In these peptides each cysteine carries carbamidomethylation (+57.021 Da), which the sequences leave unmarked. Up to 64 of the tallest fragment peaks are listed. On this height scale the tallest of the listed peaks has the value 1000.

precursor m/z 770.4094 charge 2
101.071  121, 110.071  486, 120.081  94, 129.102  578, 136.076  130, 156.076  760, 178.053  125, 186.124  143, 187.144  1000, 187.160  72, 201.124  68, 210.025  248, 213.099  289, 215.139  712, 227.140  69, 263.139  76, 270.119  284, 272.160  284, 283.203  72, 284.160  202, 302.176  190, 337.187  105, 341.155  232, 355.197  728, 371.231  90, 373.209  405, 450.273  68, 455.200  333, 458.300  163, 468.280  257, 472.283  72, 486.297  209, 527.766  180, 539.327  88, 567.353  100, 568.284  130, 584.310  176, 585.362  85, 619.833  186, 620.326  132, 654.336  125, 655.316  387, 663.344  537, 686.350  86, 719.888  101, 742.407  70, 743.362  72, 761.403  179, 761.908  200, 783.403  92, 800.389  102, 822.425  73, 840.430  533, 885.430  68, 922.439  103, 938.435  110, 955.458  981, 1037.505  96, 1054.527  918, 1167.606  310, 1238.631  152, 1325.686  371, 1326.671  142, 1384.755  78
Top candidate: TLSALVDGKSINAGGH
P(correct): 99%
Chemical formula: C65H110N20O23 | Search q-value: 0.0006 | Taxon: Homo sapiens | Precursor neutral mass: 1538.804 Da | Specificity: one end was not made by the enzyme
Fragment matches: 187.144 (a2), 955.458 (y10), 1054.527 (y11), 156.076 (y1), 355.197 (b4-18), 215.139 (b2), 663.344 (y14^2), 840.430 (y9), 110.071 (imm H), 373.209 (b4), 655.316 (y7), 1325.686 (y14), 455.200 (y5), 1167.606 (y12), 213.099 (y2), 272.160 (internal LSA), 270.119 (y3), 468.280 (b5-18), 341.155 (y4), 486.297 (b5), 284.160 (b3-18), 761.908 (p-18^2+i), 302.176 (b3), 619.833 (y13^2), 527.766 (y11^2), 761.403 (p-18^2), 584.310 (y12^2), 458.300 (a5), 186.124 (internal GK), 568.284 (y6), 654.336 (y14-18^2), 938.435 (y10-17), 719.888 (y15^2), 567.353 (b6-18), 1037.505 (y11-17), 783.403 (y8), 371.231 (internal SALV), 585.362 (b6), 1384.755 (b15), 822.425 (y9-18), 201.124 (internal LS)

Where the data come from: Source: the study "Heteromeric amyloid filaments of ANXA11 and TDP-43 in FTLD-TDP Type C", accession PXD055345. This one is from Homo sapiens. Recorded for this sample: material: prefrontal cortex, sarkosyl-insoluble filament extract; clinical group: FTLD-TDP type C; extract: sarkosyl-insoluble, chymotrypsin digest; fraction: 4. The sample was digested using chymotrypsin. MS/MS on Q Exactive Plus, fragmentation by HCD.